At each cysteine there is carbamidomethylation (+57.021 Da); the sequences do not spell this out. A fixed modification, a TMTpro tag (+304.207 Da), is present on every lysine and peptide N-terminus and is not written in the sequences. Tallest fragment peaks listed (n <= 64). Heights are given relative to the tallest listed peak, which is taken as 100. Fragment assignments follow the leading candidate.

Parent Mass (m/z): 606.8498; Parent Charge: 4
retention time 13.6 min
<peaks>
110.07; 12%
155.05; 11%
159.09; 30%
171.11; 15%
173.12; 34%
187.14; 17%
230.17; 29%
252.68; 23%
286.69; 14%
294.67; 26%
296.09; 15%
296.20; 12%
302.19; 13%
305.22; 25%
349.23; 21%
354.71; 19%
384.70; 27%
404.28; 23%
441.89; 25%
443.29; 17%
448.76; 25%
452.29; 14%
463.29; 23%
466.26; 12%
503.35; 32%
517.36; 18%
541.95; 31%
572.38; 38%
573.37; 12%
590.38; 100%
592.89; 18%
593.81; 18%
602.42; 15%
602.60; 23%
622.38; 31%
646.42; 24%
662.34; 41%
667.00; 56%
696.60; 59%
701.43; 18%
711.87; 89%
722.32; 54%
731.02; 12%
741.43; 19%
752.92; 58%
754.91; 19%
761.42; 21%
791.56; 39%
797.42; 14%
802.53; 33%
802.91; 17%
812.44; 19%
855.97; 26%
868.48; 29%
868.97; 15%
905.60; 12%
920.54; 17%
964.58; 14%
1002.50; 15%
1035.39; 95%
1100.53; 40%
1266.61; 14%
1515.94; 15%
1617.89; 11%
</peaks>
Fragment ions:
590.38,b_3
711.87,y_9 2+
662.34,y_8 2+
572.38,b_3-H2O
802.53,b_5
503.35,b_2
622.38,y_3
159.09,imm. W
868.48,y_12 2+
441.89,y_8 3+
305.22,cleaved tag
602.60,precursor-NH3 4+
404.28,b_1
761.42,y_10 2+
593.81,y_7 2+
110.07,imm. H
Best hit: VVSVLTVVHQDWLNGK with a sodium ion in place of a proton (+21.982 Da); the site is not settled
Estimated probability: 0.90
Protein match: Immunoglobulin heavy constant gamma 2 (IGHG2, P01859); Organism: Homo sapiens

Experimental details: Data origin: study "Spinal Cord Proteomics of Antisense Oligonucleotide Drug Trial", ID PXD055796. The biological source of the sample is Homo sapiens. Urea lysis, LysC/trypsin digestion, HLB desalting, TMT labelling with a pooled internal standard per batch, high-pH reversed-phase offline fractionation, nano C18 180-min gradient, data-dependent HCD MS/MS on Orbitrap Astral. Sample conditions: run type: fraction series; material: spinal cord tissue; extract: high-pH reversed-phase peptide fraction; fraction: 43. The digest was prepared with trypsin. Fragmentation was carried out by HCD, with Orbitrap Astral as the instrument.